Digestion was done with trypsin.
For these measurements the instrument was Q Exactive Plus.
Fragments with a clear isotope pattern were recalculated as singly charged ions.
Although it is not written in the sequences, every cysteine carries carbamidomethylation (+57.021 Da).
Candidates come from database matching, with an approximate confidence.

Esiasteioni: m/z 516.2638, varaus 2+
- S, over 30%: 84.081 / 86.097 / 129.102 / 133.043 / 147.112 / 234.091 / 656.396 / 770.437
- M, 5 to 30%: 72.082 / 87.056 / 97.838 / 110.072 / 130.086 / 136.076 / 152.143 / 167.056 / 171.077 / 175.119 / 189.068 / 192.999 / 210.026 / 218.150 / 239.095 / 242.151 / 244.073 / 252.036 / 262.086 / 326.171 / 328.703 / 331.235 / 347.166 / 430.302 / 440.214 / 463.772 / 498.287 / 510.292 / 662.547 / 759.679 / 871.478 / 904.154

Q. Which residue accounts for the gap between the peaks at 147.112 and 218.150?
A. A residue mass of 71.037, that of alanine (A), matches the observed gap of 71.038.

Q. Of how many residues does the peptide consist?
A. 9 residues in total.

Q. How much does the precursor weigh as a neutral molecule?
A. 1030.513 Da. Working: subtract the proton mass 1.00728 from the m/z, then multiply by 2.

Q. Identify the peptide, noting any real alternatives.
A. CTNPEVIAK
P(correct): 0.99

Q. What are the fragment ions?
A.
656.40 y6+
133.04 a1+
129.10 y1-H2O+
147.11 y1+
234.09 a2+
86.10 imm. L/I
770.44 y7+
84.08 imm. K-NH3
72.08 imm. V
326.17 internal-PEV
262.09 b2+
218.15 y2+
130.09 y1-NH3+
328.70 y6++
87.06 imm. N
430.30 y4+
331.24 y3+
244.07 b2-H2O+
440.21 internal-NPEV
510.29 internal-PEVIA
871.48 y8+

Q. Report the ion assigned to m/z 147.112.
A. You are looking at y1+ at m/z 147.112, which corresponds to the last residue (K), charge 1+.

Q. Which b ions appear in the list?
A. b2.